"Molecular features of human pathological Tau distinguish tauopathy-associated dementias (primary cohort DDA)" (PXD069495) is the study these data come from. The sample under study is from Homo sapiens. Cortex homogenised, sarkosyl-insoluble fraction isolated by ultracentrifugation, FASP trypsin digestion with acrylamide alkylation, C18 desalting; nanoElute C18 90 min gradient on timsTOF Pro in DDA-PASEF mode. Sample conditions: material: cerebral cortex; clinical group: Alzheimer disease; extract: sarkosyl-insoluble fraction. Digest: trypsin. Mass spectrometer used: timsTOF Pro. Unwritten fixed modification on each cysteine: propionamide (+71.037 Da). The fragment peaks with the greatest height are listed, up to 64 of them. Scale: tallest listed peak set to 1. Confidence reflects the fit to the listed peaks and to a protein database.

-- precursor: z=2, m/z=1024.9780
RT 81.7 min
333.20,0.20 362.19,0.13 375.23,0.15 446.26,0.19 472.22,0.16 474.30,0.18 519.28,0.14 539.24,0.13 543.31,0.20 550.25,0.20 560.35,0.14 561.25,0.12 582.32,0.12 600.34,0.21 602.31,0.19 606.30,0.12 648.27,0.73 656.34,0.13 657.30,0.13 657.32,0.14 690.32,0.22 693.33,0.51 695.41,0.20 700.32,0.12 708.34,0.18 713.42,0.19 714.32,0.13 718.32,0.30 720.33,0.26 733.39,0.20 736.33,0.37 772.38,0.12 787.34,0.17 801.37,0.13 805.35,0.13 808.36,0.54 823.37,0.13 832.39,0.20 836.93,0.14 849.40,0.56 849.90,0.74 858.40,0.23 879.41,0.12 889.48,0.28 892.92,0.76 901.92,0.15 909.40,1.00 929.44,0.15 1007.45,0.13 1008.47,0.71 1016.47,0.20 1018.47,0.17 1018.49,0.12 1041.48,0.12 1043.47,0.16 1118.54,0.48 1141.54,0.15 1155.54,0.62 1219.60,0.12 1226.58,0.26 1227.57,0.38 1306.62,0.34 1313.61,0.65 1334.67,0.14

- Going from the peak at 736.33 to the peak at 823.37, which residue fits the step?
  They sit 87.04 apart, and that matches serine (S) (residue mass 87.03).

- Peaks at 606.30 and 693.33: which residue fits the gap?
  The spacing comes out at 87.03. That corresponds to serine (S), residue mass 87.03.

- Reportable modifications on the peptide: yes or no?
  Nope.

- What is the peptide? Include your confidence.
  YTSPTWSAFVTDSSWSAR - 0.99

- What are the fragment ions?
  606.30 (y5), 693.33 (y6), 808.36 (y7), 909.40 (y8), 1008.47 (y9), 1155.54 (y10), 1226.58 (y11), 1313.61 (y12), 657.30 (y12^2), 849.40 (y15^2), 892.92 (y16^2), 550.25 (b5), 736.33 (b6), 823.37 (b7), 1041.48 (b9), 718.32 (b6-18), 805.35 (b7-18), 708.34 (a6), 1016.47 (precursor-17^2), 472.22 (internal SPTW), 849.90 (y15^2+i), 1227.57 (y11+i)

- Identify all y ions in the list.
  y5, y6, y7, y8, y9, y10, y11, y12, y15 and y16.

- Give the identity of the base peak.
  m/z 909.40 is due to y8, that is, the last 8 residues (TDSSWSAR), charge 1+.

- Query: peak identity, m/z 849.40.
  The peak at m/z 849.40 belongs to y15^2, i.e. the last 15 residues (PTWSAFVTDSSWSAR), charge 2+.